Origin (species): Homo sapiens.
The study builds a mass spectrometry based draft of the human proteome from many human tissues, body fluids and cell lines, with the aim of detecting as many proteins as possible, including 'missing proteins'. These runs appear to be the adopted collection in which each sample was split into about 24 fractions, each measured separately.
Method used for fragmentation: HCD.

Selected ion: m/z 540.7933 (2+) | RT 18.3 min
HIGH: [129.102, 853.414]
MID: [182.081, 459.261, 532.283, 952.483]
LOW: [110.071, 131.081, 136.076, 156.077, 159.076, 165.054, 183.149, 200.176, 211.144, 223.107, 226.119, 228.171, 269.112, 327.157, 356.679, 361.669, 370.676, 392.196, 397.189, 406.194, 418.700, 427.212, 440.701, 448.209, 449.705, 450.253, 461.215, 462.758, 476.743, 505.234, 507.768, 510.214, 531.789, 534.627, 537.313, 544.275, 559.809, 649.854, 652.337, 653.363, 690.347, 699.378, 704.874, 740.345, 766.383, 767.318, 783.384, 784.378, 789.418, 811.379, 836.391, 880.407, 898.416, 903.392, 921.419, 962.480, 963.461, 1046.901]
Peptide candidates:
1) KVSNDAKRY (0.99)
Theoretical neutral mass: 1079.5724 Da | Error: -0.3 ppm | Matched intensity: 45% | Bond coverage: 6 of 8 | Species: Homo sapiens | Neutral mass: 1079.572 Da
Matched peaks:
136.08,imm Y
182.08,y1
200.18,a2
211.14,b2-NH3
228.17,b2
418.70,y7-NH3++
427.21,y7++
450.25,b8++
476.74,y8++
531.79,parent-H2O++
532.28,parent-NH3++
537.31,y4
544.28,b5
652.34,y5
766.38,y6
836.39,y7-NH3
853.41,y7
952.48,y8